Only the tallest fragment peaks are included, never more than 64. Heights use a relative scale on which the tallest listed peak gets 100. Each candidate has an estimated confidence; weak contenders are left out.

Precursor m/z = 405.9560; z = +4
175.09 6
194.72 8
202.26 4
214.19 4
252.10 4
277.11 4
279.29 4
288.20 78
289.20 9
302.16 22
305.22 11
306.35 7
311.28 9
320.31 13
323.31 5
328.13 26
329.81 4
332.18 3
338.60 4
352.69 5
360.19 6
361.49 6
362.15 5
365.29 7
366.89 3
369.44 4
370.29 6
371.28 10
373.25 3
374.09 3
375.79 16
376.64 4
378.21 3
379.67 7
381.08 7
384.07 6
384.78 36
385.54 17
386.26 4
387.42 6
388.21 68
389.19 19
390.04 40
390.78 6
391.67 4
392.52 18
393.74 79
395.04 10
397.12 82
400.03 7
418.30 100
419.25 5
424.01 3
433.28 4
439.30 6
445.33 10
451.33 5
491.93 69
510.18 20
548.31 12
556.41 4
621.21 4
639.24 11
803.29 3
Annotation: 175.09 [y1], 288.20 [y2], 418.30 [y4++], 491.93 [y5++], 556.41 [y6++], 371.28 [y6+++], 252.10 [b2], 381.08 [b3], 510.18 [b4], 639.24 [b5], 320.31 [b5++], 393.74 [b6++], 445.33 [b8+++], 311.28 [b5-H2O++], 384.78 [b6-H2O++]
Plausible peptides:
1) NHEEEM(+15.99)K(+304.21)DLR, very strong
Modifications: oxidation on M6 and a TMTpro tag on K7 | Elemental formula: C60[13C]7H110N18[15N]2O24S | Calculated monoisotopic mass: 1619.7898 Da | Backbone bonds with an ion: 7 of 9 | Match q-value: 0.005 | Source protein: Keratin, type I cytoskeletal 10 (KRT10, P13645) | Precursor neutral mass: 1619.795 Da | Order not shown by the fragments: N1-H2, K7-D8

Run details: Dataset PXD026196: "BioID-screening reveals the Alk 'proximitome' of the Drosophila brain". Material from Drosophila melanogaster was analysed. Sample conditions: material: larval brain; extract: streptavidin pull-down of biotinylated proteins. The proteins underwent trypsin digestion. Mass spectrometer: Orbitrap Fusion Lumos. Fragmentation method: CID. MS2 resolution: low (0.5 m/z tolerance).